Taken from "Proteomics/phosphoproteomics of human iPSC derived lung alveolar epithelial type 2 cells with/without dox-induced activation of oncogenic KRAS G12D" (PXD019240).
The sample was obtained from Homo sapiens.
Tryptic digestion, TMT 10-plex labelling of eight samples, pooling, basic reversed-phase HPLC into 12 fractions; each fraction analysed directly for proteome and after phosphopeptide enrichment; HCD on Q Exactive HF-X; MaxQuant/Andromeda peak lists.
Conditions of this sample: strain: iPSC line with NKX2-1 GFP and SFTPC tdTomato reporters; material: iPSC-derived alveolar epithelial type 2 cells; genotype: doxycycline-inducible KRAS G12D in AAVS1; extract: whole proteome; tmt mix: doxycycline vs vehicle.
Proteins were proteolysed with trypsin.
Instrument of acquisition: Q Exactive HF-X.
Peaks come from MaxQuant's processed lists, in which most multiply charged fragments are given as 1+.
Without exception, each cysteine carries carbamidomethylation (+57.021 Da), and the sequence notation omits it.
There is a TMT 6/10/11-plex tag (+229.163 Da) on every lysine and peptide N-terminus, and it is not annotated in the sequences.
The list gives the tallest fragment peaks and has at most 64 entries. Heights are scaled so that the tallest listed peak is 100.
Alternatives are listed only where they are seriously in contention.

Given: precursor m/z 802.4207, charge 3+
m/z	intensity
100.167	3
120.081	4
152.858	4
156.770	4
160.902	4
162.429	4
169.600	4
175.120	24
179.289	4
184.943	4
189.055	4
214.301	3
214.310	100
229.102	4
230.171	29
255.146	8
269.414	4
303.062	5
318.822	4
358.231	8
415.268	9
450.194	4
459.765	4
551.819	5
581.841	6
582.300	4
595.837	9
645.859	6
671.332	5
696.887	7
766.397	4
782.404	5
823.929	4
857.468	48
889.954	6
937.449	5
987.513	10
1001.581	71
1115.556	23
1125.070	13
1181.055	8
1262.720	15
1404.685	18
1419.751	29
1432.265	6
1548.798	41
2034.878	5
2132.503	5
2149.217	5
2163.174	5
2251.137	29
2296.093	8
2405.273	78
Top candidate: QKNGDTSTEEPMLNVQR (firm, 99%)
Formula: C94[13C]8H171N27[15N]2O35S | Mass error: -0.8 ppm | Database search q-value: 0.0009 | From protein: Small ribosomal subunit protein mS34 (MRPS34, P82930) | Position in protein: 179-195 | Organism: Homo sapiens | Precursor neutral mass: 2404.240 Da | Residues whose order the peaks leave open: K2-N3, G4-D5, S7-T8, P11-Q16
Annotated peaks: {"175.12": "y1+", "230.17": "whole tag", "358.23": "b1+", "415.27": "b3++", "551.82": "b6++", "645.86": "b8++", "857.47": "y7+", "1001.58": "b5+", "1115.56": "y9+", "1404.69": "y12+", "1419.75": "b9+", "1548.80": "b10+", "2405.27": "p+"}